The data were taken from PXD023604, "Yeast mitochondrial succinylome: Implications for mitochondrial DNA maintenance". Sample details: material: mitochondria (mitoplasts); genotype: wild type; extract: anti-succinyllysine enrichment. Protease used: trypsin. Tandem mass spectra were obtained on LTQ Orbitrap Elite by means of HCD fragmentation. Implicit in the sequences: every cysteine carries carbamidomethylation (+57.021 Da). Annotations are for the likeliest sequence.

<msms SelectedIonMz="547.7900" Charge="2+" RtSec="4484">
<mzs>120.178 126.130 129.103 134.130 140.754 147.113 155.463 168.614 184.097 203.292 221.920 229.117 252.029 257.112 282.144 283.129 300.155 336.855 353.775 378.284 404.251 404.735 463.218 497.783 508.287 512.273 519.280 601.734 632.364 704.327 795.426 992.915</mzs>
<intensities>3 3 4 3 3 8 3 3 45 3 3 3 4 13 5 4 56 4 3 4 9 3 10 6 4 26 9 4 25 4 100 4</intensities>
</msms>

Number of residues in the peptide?
Peptide length = 9 residues.

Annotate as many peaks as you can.
y7 = 795.426, b2 = 300.155, y8++ = 512.273, y6 = 632.364, b3 = 463.218, y4 = 404.251, y5 = 519.280, y1 = 147.113, b2-H2O = 282.144, y1-H2O = 129.103, b2-NH3 = 283.129, int(ID) = 229.117

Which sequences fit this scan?
1. AK(+100.02)YIDSAVK: fairly high

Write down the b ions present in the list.
b2 and b3.

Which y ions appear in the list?
y1, y4, y5, y6, y7 and y8.